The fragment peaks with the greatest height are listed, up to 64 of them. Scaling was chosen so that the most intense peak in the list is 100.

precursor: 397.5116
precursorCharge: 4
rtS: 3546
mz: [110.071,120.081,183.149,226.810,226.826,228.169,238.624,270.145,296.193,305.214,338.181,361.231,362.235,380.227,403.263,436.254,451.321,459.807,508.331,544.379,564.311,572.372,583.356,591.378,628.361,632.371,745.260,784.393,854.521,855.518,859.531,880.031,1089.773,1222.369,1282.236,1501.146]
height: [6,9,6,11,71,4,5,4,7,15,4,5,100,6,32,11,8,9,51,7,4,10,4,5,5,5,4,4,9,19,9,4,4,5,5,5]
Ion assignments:
305.214  intact tag
362.235  b1
403.263  y4(2+)
451.321  y1
459.807  y5(2+)
508.331  y6(2+)
544.379  a3
572.372  b3
Peptide: (tmtpro)-GPIPLPTRK(tmtpro) 0.98
Modifications: a TMTpro tag on the N-terminus and a TMTpro tag on K9 | Formula: C61[13C]14H129N15[15N]4O17 | Monoisotopic mass: 1586.0165 Da | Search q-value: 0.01 | Measured neutral mass: 1586.017 Da | Residues whose order the peaks leave open: P2-I3, P6-R8

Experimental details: Protease: trypsin. Instrument | Orbitrap Fusion Lumos.